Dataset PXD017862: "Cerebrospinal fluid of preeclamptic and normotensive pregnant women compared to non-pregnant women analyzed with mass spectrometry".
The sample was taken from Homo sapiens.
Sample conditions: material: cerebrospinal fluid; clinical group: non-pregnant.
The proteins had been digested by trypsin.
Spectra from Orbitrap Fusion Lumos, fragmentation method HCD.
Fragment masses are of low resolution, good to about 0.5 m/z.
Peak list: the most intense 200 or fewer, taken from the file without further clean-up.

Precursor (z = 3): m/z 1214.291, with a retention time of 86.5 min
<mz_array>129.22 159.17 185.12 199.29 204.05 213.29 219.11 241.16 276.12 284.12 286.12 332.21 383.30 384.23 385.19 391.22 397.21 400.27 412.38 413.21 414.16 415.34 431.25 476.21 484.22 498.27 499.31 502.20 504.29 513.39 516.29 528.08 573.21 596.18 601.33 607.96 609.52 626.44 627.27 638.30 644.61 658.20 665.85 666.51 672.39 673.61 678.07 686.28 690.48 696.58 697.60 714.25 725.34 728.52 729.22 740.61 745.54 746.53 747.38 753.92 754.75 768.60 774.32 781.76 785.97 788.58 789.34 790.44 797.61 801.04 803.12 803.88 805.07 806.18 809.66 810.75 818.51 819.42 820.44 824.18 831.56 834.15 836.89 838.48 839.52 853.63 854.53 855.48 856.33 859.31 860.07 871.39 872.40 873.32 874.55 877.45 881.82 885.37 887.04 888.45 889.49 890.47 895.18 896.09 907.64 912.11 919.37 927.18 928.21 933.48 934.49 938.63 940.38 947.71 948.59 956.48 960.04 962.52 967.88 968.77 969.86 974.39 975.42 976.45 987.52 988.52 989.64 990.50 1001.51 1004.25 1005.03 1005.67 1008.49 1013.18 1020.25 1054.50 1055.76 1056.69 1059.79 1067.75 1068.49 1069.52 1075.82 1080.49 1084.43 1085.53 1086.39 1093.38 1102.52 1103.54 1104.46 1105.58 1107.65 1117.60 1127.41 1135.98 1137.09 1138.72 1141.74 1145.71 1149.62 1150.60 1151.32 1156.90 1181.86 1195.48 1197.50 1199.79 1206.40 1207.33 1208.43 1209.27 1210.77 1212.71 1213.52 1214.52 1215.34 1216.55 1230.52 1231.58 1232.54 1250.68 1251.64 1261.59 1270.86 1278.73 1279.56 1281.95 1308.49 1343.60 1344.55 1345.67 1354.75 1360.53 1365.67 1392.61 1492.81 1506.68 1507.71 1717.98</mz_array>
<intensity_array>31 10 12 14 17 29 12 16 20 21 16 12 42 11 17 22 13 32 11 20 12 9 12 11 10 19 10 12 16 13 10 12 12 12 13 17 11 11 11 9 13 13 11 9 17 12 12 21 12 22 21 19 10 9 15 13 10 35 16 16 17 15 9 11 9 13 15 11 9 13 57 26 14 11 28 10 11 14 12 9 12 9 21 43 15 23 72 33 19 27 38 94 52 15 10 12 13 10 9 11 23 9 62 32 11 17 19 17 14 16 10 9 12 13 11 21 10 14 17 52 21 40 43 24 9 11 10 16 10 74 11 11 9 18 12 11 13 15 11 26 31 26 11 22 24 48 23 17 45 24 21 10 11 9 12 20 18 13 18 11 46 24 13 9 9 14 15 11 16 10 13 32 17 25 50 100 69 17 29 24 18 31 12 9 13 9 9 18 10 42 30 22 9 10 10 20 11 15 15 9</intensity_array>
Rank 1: FKDLGEENFKALVLIAFAQYLQQCPFEDHVK
Certainty: almost certain
Modifications: none
Formula: C170H254N40O47S
Calculated mass: 3639.8436 Da
Share of listed intensity explained: 30%
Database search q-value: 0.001
Protein: Albumin (ALB, P02768)
Location: 35-65
Precursor neutral mass: 3639.851 Da
Annotated peaks:
y3 +HVK: 383.30
y4 +D: 498.27
y5 +E: 627.27
y6 +F: 774.32
y7 +P: 871.39
y8 +C: 974.39
y9 +Q: 1102.52
y10 +Q: 1230.52
y11 +L: 1343.60
y12 +Y: 1506.68
y15^2 +FAQ: 927.18
y16^2 +A: 962.52
y20^2: 1181.86
y22^3 +KA: 854.53
y23^2 +F: 1354.75
b2 +FK: 276.12
b3 +D: 391.22
b4 +L: 504.29
b7 +GEE: 819.42
b8 +N: 933.48
b9 +F: 1080.49
b12 +KAL: 1392.61
b13^2 +V: 746.53
b14^2 +L: 803.12
b15 +I: 1717.98
b16^2 +A: 895.18
b17^2 +F: 968.77
b18^2 +A: 1004.25
b19^2 +Q: 1068.49
b20^2 +Y: 1149.62
b21^2 +L: 1206.40
y9-18 or y28^3: 1084.43
y3 isotope: 384.23
y7 isotope: 872.40
b8 isotope: 934.49
y9 isotope: 1103.54
y10 isotope: 1231.58
y11 isotope: 1344.55